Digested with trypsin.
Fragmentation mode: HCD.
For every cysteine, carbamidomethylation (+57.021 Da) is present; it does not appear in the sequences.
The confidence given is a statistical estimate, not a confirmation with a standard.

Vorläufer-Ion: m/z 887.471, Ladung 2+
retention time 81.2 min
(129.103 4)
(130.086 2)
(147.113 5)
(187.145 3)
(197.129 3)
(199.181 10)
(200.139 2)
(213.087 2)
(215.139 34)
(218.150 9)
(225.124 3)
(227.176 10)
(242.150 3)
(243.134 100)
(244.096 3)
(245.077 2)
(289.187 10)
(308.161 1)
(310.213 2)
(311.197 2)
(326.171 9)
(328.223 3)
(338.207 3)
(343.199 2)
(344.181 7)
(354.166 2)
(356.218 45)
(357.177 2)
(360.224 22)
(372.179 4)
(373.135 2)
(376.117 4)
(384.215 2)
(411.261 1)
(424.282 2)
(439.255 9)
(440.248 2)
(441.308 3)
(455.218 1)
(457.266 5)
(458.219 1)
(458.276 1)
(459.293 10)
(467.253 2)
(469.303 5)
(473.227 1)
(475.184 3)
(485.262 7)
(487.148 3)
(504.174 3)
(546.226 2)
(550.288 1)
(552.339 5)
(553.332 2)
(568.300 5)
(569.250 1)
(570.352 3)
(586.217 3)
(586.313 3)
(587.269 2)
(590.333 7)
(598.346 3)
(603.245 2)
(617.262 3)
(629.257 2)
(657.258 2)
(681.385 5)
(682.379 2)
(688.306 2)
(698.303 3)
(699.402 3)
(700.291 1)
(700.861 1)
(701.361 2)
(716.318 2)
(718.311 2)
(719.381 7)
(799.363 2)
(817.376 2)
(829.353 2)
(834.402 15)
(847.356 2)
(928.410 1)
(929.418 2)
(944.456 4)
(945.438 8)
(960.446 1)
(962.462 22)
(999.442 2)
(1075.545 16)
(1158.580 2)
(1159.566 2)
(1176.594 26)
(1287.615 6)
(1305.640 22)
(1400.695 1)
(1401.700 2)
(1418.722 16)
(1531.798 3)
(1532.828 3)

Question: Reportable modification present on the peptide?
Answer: Negative.

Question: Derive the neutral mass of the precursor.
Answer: That works out to 1772.927 Da: (m/z − 1.00728) × 2.

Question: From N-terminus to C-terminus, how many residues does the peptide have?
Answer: Residue count: 16.

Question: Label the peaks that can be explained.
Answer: y1-H2O at 129.103, y1-NH3 at 130.086, y1 at 147.113, IL-CO internal at 199.181, y2-H2O at 200.139, a2 at 215.139, y2 at 218.150, b2-H2O at 225.124, IL internal at 227.176, LQ internal at 242.150, b2 at 243.134, DE internal at 245.077, y3 at 289.187, LET-H2O internal at 326.171, a3 at 328.223, b3-H2O at 338.207, y4-NH3 at 343.199, LET internal at 344.181, b3 at 356.218, LQD internal at 357.177, y4 at 360.224, QDE internal at 373.135, DEM internal at 376.117, a4 at 441.308, ILET internal at 457.266, y5 at 459.293, b4 at 469.303, DEMV internal at 475.184, EILE internal at 485.262, QDEM internal at 504.174, a5 at 570.352, y6 at 590.333, b5 at 598.346, b6-H2O at 681.385, y13-H2O^2 at 700.861, y7-H2O at 701.361, y7 at 719.381, y8-NH3 at 817.376, y8 at 834.402, y9-H2O at 944.456, y9-NH3 at 945.438, y9 at 962.462, y10 at 1075.545, y11-H2O at 1158.580, y11-NH3 at 1159.566, y11 at 1176.594, y12-H2O at 1287.615, y12 at 1305.640, y13-NH3 at 1401.700, y13 at 1418.722, y14 at 1531.798

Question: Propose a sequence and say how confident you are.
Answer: LEILETLQDEMVAAAK (0.99)

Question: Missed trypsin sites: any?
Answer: Zero missed sites.

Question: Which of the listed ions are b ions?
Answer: b2, b3, b4 and b5.

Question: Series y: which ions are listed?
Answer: y1, y2, y3, y4, y5, y6, y7, y8, y9, y10, y11, y12, y13 and y14.

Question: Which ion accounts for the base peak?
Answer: m/z 243.134: b2, the first 2 residues (LE), charge 1+.